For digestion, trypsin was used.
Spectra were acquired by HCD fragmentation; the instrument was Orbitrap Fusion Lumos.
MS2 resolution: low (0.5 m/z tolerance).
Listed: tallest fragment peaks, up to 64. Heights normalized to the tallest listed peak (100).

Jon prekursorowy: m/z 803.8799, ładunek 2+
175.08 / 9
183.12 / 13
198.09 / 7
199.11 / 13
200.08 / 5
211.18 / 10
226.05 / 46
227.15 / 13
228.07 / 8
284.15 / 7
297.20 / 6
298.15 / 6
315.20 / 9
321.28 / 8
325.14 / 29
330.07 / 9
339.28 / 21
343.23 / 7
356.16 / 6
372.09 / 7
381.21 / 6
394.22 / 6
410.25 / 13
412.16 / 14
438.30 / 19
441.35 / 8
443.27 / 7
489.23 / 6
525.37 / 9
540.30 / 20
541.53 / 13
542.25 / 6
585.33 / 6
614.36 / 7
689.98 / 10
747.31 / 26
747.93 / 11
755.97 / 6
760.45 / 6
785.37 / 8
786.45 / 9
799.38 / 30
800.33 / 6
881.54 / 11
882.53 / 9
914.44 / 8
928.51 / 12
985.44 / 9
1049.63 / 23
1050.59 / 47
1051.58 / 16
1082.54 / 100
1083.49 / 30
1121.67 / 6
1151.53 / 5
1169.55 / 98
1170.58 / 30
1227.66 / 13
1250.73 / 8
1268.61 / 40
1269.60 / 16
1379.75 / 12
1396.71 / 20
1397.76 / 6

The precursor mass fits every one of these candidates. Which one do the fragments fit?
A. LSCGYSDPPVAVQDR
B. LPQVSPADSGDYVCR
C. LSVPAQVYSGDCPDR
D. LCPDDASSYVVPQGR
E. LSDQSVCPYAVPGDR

B, i.e. LPQVSPADSGDYVCR.

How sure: 99%
Peak assignments: 175.08: y(1), 540.30: y(4), 799.38: y(7), 914.44: y(8), 985.44: y(9), 1082.54: y(10), 1169.55: y(11), 585.33: y(11)^2+, 1268.61: y(12), 1396.71: y(13), 747.31: y(14)^2+, 211.18: b(2), 339.28: b(3), 438.30: b(4), 525.37: b(5), 1151.53: y(11)-H2O, 1250.73: y(12)-H2O, 689.98: y(13)-H2O^2+, 321.28: b(3)-H2O, 1049.63: b(11)-H2O, 1050.59: b(11)-NH3, 183.12: a(2), 410.25: a(4), 800.33: y(7) iso1, 1051.58: b(11)-NH3 iso1, 1083.49: y(10) iso1, 1170.58: y(11) iso1, 1269.60: y(12) iso1, 1397.76: y(13) iso1